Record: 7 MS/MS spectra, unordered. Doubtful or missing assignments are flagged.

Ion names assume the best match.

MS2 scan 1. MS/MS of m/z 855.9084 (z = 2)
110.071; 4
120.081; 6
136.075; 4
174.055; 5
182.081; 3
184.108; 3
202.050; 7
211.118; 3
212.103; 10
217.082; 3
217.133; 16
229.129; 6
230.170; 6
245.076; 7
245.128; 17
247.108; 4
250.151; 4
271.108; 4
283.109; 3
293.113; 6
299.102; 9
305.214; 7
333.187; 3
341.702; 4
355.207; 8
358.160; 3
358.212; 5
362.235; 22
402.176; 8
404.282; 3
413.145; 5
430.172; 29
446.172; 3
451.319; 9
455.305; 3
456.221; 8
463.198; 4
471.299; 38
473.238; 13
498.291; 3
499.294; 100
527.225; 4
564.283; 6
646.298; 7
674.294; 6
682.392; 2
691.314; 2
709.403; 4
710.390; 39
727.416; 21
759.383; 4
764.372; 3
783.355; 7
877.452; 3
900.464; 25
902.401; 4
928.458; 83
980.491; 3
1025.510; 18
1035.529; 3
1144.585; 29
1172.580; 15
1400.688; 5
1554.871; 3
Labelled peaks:
| m/z | ion |
|---|---|
| 110.07 | Imm-H |
| 120.08 | Imm-F |
| 136.08 | Imm-Y |
| 182.08 | y1 |
| 184.11 | internal PN-CO |
| 212.10 | internal PN |
| 217.08 | internal DE-CO |
| 217.13 | internal PF-CO |
| 245.08 | internal DE |
| 245.13 | internal PF |
| 293.11 | y2-H2O |
| 305.21 | cleaved tag |
| 358.16 | internal LDE |
| 358.21 | internal PFL |
| 362.24 | b1 |
| 430.17 | internal PNW[+31.9898] |
| 456.22 | b5-NH3++ |
| 463.20 | internal W[+31.9898]PF |
| 471.30 | a2 |
| 473.24 | internal PFLD |
| 499.29 | b2 |
| 527.23 | internal PNW[+31.9898]P |
| 674.29 | internal PNW[+31.9898]PF |
| 682.39 | a4 |
| 710.39 | b4 |
| 783.36 | y6 |
| 900.46 | a5 |
| 928.46 | b5 |
| 1025.51 | b6 |
| 1144.59 | a7 |
| 1172.58 | b7 |
| 1400.69 | b9 |
Peptide call: [+304.2071]-GHPNW[+31.9898]PFLDEY (very likely)
Error: +0.7 ppm
From protein: Aldo-keto reductase family 1 member C21 (Akr1c21, Q91WR5)

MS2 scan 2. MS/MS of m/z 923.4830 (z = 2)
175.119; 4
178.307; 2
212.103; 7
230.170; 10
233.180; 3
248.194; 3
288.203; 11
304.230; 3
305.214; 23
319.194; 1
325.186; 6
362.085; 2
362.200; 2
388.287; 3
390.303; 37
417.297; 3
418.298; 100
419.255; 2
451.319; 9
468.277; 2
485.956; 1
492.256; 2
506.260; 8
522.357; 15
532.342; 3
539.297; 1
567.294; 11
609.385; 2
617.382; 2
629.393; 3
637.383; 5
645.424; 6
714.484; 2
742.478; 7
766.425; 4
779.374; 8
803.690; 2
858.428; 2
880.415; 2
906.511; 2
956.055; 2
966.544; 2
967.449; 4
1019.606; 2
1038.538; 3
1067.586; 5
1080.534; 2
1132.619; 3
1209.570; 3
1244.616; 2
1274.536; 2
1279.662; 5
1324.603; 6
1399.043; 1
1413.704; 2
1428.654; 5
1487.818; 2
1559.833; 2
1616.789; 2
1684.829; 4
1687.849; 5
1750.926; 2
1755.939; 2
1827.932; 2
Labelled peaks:
| m/z | ion |
|---|---|
| 305.21 | cleaved tag |
| 362.09 | internal C[+45.9877]PD |
| 390.30 | a1 |
| 418.30 | b1 |
| 451.32 | y1 |
| 522.36 | y2 |
| 539.30 | a2 |
| 567.29 | b2 |
| 637.38 | y3 |
| 766.43 | y4 |
| 779.37 | b4 |
| 880.42 | b5 |
| 966.54 | y6 |
| 967.45 | b6 |
| 1067.59 | y7 |
| 1080.53 | b7 |
| 1209.57 | b8 |
| 1279.66 | y9 |
| 1324.60 | b9 |
| 1428.65 | y10 |
Peptide call: [+304.2071]-IC[+45.9877]PDTSLEDAK[+304.2071] (very likely)
From protein: Parkinson disease protein 7 homolog (Park7, Q99LX0)

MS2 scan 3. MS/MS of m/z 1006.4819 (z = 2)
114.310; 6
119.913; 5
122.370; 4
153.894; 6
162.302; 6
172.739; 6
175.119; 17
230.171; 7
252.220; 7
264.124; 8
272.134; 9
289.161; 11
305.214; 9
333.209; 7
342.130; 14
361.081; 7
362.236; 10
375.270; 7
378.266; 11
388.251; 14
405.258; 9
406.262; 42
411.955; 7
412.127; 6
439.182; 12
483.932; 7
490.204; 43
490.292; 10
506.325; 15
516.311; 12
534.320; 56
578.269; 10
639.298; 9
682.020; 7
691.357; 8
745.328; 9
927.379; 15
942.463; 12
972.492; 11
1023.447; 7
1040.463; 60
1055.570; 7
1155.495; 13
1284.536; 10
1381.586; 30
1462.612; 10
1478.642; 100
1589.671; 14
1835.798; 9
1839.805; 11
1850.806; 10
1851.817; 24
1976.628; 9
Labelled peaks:
| m/z | ion |
|---|---|
| 175.12 | y1 |
| 272.13 | y2-NH3 |
| 289.16 | y2 |
| 305.21 | cleaved tag |
| 342.13 | internal PED |
| 378.27 | a1 |
| 406.26 | b1 |
| 439.18 | internal PPED |
| 490.20 | y3-NH3 |
| 506.33 | a2 |
| 516.31 | b2-H2O |
| 534.32 | b2 |
| 578.27 | y4 |
| 639.30 | internal PPEDIS |
| 691.36 | y5 |
| 927.38 | y7 |
| 972.49 | b6 |
| 1023.45 | y8-NH3 |
| 1040.46 | y8 |
| 1155.50 | y9 |
| 1284.54 | y10 |
| 1381.59 | y11 |
| 1478.64 | y12 |
| 1589.67 | y13-NH3 |
Peptide call: [+304.2071]-TQPPEDISC[+45.9877]IAW[+31.9898]NR (toss-up)

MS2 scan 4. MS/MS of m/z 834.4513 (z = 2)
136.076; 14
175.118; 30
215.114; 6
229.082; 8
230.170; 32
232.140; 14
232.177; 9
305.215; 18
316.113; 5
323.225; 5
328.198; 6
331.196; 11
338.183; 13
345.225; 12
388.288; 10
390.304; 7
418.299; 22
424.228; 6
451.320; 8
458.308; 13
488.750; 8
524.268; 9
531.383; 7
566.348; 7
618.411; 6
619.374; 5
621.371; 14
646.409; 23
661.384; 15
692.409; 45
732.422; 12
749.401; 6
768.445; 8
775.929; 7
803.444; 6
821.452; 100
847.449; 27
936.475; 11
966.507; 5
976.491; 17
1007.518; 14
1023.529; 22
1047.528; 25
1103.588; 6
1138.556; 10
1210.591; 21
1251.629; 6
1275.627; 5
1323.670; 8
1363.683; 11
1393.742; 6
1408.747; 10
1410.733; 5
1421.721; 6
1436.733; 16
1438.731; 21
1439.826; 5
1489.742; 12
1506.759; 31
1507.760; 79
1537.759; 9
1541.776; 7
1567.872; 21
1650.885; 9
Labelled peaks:
| m/z | ion |
|---|---|
| 136.08 | Imm-Y |
| 175.12 | y1 |
| 215.11 | y2-NH3 |
| 232.14 | y2 |
| 305.22 | cleaved tag |
| 316.11 | internal ADE |
| 328.20 | y3-NH3 |
| 345.23 | y3 |
| 458.31 | y4 |
| 488.75 | b5++ |
| 524.27 | b6++ |
| 621.37 | y5 |
| 661.38 | b2 |
| 692.41 | y6 |
| 732.42 | b3 |
| 803.44 | y7-H2O |
| 821.45 | y7 |
| 847.45 | b4 |
| 936.48 | y8 |
| 976.49 | b5 |
| 1007.52 | y9 |
| 1047.53 | b6 |
| 1210.59 | b7 |
| 1323.67 | b8 |
Peptide call: [+304.2071]-QK[+100.0160]ADEAYLIGR (very likely)
Error: +1.8 ppm

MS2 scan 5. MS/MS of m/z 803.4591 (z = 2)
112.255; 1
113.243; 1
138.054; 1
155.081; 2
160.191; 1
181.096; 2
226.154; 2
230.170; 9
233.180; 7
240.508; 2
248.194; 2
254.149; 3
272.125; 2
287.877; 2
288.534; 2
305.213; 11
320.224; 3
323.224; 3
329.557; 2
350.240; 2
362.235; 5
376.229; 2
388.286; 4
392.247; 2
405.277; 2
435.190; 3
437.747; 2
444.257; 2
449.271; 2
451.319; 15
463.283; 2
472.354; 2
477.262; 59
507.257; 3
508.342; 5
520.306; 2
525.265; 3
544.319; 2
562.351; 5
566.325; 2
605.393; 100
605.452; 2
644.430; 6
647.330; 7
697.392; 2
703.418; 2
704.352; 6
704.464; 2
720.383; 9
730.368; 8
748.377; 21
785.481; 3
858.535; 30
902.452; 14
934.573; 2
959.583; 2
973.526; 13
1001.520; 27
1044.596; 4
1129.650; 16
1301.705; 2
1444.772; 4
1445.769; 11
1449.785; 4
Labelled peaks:
| m/z | ion |
|---|---|
| 155.08 | internal PG |
| 254.15 | internal PGV |
| 272.13 | internal P[+15.9949]GT |
| 305.21 | cleaved tag |
| 362.24 | b1 |
| 449.27 | a2 |
| 451.32 | y1 |
| 477.26 | b2 |
| 508.34 | y2 |
| 525.27 | internal P[+15.9949]GTPGV |
| 605.39 | y3 |
| 647.33 | b4 |
| 704.46 | y4 |
| 720.38 | a5 |
| 730.37 | b5-H2O |
| 748.38 | b5 |
| 858.54 | y6 |
| 902.45 | b7 |
| 959.58 | y7 |
| 973.53 | a8 |
| 1001.52 | b8 |
| 1129.65 | y9 |
Peptide call: [+304.2071]-GDP[+15.9949]GTPGVPGK[+304.2071] (likely)

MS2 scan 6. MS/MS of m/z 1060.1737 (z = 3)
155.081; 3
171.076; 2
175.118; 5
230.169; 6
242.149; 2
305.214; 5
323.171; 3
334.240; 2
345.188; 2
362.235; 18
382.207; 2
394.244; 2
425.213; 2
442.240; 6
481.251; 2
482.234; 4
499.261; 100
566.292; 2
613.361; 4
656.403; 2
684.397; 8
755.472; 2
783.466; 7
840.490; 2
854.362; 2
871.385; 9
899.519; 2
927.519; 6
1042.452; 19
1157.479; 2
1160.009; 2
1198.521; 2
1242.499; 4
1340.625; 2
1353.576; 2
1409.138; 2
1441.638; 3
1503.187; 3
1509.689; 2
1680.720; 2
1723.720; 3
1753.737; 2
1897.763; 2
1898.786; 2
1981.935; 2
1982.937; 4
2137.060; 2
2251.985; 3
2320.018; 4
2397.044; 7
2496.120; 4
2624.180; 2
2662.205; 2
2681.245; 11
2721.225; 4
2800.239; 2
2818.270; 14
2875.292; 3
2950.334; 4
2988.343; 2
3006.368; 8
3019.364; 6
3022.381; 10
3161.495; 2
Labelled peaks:
| m/z | ion |
|---|---|
| 155.08 | internal PG |
| 171.08 | internal P[+15.9949]G |
| 175.12 | y1 |
| 305.21 | cleaved tag |
| 323.17 | internal PPGA |
| 334.24 | a1 |
| 345.19 | y3 |
| 362.24 | b1 |
| 382.21 | internal PGAVG |
| 425.21 | y4-NH3 |
| 442.24 | y4 |
| 482.23 | y5-NH3 |
| 499.26 | y5 |
| 613.36 | b4 |
| 656.40 | a5 |
| 684.40 | b5 |
| 755.47 | a6 |
| 783.47 | b6 |
| 840.49 | b7 |
| 854.36 | y9-NH3 |
| 871.39 | y9 |
| 899.52 | a8 |
| 927.52 | b8 |
| 1042.45 | y11 |
| 1157.48 | y12 |
| 1198.52 | y26++ |
| 1340.63 | b27++ |
| 1353.58 | y14-NH3 |
| 1409.14 | y31++ |
| 1441.64 | y15 |
| 1723.72 | y18-NH3 |
| 2137.06 | b21 |
| 2251.99 | y24 |
| 2800.24 | y31-NH3 |
Peptide call: [+304.2071]-GPPGAVGSP[+15.9949]GVNGAP[+15.9949]GEAGRDGNP[+15.9949]GSDGPP[+15.9949]GR (long shot)

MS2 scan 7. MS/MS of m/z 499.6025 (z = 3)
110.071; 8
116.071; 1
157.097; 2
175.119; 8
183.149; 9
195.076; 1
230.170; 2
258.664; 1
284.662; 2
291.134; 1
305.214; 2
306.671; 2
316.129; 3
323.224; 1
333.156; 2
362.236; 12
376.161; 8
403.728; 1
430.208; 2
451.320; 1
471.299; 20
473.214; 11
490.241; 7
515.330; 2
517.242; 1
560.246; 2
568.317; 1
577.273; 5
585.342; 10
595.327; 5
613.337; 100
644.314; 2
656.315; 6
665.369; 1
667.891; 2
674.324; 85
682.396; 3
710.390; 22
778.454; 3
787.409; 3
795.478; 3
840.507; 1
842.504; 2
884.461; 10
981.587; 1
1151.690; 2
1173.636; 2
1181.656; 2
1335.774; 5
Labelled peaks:
| m/z | ion |
|---|---|
| 110.07 | Imm-H |
| 175.12 | y1 |
| 305.21 | cleaved tag |
| 316.13 | internal PW[+31.9898] |
| 362.24 | b1 |
| 376.16 | y2-NH3 |
| 403.73 | b5-NH3++ |
| 471.30 | a2 |
| 473.21 | y3-NH3 |
| 490.24 | y3 |
| 560.25 | y4-NH3 |
| 577.27 | y4 |
| 585.34 | a3 |
| 595.33 | b3-H2O |
| 613.34 | b3 |
| 656.32 | y5-H2O |
| 674.32 | y5 |
| 682.40 | a4 |
| 710.39 | b4 |
| 787.41 | y6 |
| 884.46 | y7 |
Peptide call: [+304.2071]-GHNPLPSPW[+31.9898]R (very likely)
Error: +0.0 ppm
From protein: Glutamine--tRNA ligase (Qars1, Q8BML9)

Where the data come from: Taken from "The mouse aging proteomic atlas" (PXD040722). The sample was prepared from Mus musculus. Enzyme used for proteolysis: trypsin. Acquisition was done on Orbitrap Fusion Lumos.